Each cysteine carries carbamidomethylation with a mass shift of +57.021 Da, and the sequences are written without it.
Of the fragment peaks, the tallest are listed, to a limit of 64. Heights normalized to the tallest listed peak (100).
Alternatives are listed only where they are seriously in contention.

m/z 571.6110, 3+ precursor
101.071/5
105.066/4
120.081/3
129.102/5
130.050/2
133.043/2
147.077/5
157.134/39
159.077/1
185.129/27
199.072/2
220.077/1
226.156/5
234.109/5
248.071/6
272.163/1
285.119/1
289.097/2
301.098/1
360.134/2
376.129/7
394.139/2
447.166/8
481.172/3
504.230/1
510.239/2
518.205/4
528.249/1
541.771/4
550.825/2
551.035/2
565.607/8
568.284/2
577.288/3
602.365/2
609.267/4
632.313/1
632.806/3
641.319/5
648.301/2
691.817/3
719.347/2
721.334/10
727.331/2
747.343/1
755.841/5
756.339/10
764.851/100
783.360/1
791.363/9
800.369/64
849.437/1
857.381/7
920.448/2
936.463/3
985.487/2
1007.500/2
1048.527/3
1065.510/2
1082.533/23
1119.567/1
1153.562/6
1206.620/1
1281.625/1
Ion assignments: 101.071 -> imm(Q), 120.081 -> imm(F), 130.050 -> y1-NH3, 133.043 -> imm(C(cam)), 147.077 -> y1, 157.134 -> a2, 159.077 -> internal AS, 185.129 -> b2, 220.077 -> internal SC-CO, 226.156 -> internal PK, 234.109 -> y2, 248.071 -> internal SC, 272.163 -> b3, 289.097 -> internal CQ, 360.134 -> internal CQA, 376.129 -> y3-H2O, 394.139 -> y3, 447.166 -> internal ASCQ, 481.172 -> y4, 510.239 -> y13+++, 541.771 -> y9++, 565.607 -> precursor-H2O+++, 568.284 -> y10-H2O++, 577.288 -> y10++, 602.365 -> internal PKTFK, 609.267 -> y5, 632.313 -> y11-H2O++, 632.806 -> y11-NH3++, 641.319 -> y11++, 721.334 -> y12++, 755.841 -> y13-H2O++, 756.339 -> y6, 764.851 -> y13++, 791.363 -> y14-H2O++, 800.369 -> y14++, 857.381 -> y7, 985.487 -> y8, 1065.510 -> y9-NH3, 1082.533 -> y9, 1153.562 -> y10, 1281.625 -> y11
Peptide matches:
* LASCQAPKTFKSCSQ 0.99
Error: +5.2 ppm
Matched intensity: 89%
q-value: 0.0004
Source protein: Mucin-6 (MUC6, Q6W4X9)
Residues: 761-775
Species: Homo sapiens
Neutral mass: 1711.811 Da
Order not shown by the fragments: none

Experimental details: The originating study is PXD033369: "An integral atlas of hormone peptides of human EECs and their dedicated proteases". This one is from Homo sapiens. The sample: genotype: wild type. Protease digestion: not performed. The peptides were measured on Orbitrap Exploris 480.